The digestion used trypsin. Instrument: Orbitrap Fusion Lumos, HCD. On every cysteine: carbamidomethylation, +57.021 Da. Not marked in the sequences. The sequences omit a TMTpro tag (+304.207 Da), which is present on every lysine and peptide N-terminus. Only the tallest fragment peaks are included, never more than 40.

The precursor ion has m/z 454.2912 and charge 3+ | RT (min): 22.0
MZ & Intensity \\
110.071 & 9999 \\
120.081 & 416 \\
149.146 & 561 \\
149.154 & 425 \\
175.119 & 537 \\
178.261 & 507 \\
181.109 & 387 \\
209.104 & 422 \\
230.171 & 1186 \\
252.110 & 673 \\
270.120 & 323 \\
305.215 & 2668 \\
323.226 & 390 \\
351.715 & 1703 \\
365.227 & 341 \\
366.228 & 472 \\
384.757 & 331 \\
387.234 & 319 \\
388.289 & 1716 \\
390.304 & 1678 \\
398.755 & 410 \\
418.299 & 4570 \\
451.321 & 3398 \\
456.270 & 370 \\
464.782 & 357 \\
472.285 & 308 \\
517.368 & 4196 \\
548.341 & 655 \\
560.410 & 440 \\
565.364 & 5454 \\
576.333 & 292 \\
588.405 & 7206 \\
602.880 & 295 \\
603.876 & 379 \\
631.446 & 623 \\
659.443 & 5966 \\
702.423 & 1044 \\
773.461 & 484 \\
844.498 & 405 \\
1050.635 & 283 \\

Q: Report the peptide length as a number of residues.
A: Its length is 7 residues.

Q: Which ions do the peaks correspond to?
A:
H immonium 110.07
AH-CO internal 181.11
AH internal 209.10
HN internal 252.11
tag ion 305.22
y3++ 351.72
y4++ 387.23
a1 390.30
b5++ 398.76
b1 418.30
y1 451.32
y6++ 472.29
b2 517.37
y2-NH3 548.34
a3 560.41
y2 565.36
b3 588.41
a4 631.45
b4 659.44
y3 702.42
y4 773.46
y5 844.50

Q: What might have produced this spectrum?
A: IVAAHNK
Conf.: near certain, 99%
Lower-ranked matches: none close

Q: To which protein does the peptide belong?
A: Small ribosomal subunit protein bS16m (Mrps16, Q9CPX7), residues 34 to 40.

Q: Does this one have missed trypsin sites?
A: No.

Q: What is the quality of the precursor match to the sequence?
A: The error is +2.5 ppm, given a calculated m/z of 454.2901.

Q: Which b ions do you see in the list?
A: b1, b2, b3, b4 and b5.